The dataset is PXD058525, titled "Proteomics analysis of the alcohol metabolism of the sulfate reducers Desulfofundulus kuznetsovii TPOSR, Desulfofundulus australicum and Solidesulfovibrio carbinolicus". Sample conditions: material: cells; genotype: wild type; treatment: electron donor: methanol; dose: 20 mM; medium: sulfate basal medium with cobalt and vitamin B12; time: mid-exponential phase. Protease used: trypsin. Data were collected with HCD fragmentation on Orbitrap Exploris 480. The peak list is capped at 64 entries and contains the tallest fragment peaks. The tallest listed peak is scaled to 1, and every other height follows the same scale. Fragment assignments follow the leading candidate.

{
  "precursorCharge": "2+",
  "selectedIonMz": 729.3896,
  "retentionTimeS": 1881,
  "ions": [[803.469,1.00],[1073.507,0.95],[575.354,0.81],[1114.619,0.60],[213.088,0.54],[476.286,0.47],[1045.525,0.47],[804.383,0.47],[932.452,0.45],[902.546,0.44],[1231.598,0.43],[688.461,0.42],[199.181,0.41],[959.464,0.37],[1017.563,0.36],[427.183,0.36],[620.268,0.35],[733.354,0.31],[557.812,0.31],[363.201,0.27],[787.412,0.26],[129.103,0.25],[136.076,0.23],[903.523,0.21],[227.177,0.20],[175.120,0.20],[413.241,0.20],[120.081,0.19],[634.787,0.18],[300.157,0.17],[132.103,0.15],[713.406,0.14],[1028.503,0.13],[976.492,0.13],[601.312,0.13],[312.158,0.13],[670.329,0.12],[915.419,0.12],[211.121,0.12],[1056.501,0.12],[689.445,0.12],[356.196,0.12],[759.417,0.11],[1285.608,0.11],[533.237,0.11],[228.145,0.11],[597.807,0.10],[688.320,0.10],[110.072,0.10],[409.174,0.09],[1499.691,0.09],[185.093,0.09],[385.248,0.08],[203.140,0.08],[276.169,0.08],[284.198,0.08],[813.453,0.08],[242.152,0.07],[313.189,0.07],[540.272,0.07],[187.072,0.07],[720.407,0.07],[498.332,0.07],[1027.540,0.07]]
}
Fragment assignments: 1045.525 is y10, 804.383 is y8, 932.452 is y9, 1231.598 is y12, 199.181 is a2, 620.268 is y6, 733.354 is y7, 227.177 is b2, 413.241 is b4, 300.157 is internal-LGE, 1028.503 is y10-NH3, 915.419 is y9-NH3, 533.237 is y5, 385.248 is a4, 284.198 is b3, 313.189 is internal-LQA, 1027.540 is y10-H2O
Proposed peptides: {"LLGELQALSGRGDE": 0.99}
Molecular formula: C61H104N18O23 | Monoisotopic mass: 1456.7522 Da | Precursor mass error: +8.6 ppm | Cleavages seen: 8 of 13 | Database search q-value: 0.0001 | From protein: DNA primase (dnaG, A0A4P6HQK6)
Probable second peptide in the scan: ARPEFSVDGNPDVDIVISTR, 3+, precursor 729.71. Ions: 175.120 is y1, 228.145 is b2, 276.169 is y2, 363.201 is y3, 476.286 is y4, 575.354 is y5, 601.312 is b5, 787.412 is b7, 803.469 is y7, 959.464 is b9, 1017.563 is y9, 1073.507 is b10, 1114.619 is y10, 1499.691 is b14